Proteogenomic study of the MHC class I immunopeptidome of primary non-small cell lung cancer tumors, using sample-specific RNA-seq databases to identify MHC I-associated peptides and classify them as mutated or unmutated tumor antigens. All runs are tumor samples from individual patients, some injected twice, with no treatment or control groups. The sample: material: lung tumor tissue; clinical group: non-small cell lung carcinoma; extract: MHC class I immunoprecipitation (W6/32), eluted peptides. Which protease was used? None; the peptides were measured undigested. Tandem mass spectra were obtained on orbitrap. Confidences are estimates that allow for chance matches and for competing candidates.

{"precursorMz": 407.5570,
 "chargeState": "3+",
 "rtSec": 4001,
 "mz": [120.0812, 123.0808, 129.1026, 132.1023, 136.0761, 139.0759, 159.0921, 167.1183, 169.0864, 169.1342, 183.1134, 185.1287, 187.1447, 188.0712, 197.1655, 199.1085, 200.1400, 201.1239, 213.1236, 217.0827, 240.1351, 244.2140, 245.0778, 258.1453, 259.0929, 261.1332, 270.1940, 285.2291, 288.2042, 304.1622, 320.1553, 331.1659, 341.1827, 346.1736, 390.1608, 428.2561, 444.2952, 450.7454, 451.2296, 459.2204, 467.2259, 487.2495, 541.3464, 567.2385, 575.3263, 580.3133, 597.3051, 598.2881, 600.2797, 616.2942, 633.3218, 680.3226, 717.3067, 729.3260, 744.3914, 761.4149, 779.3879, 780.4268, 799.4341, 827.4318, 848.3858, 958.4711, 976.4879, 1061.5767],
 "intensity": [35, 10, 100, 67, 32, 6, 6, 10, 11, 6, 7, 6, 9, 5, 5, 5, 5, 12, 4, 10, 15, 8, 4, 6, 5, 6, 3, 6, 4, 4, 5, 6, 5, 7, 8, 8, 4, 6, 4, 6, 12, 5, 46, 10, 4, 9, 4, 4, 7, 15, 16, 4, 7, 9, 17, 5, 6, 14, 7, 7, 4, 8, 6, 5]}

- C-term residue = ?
  That is leucine or isoleucine (L/I).

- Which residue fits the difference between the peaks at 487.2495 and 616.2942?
  The difference is 129.0447, which corresponds to glutamate (E), residue mass 129.0426.

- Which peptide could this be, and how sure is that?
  {"KETQEKMTIL": "99%"}

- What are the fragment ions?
  132.1023 (y1), 258.1453 (b2), 487.2495 (b4), 616.2942 (b5), 744.3914 (b6), 976.4879 (b8), 240.1351 (b2-H2O), 341.1827 (b3-H2O), 598.2881 (b5-H2O), 958.4711 (b8-H2O)

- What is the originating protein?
  V-type proton ATPase subunit G 1 (ATP6V1G1, O75348), residues 75 to 84.

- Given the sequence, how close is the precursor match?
  We calculate m/z 407.5567, so the error is +0.8 ppm.

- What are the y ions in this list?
  y1.

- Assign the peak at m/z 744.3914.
  m/z 744.3914 is labelled b6, which refers to the first 6 residues (KETQEK), charge 1+.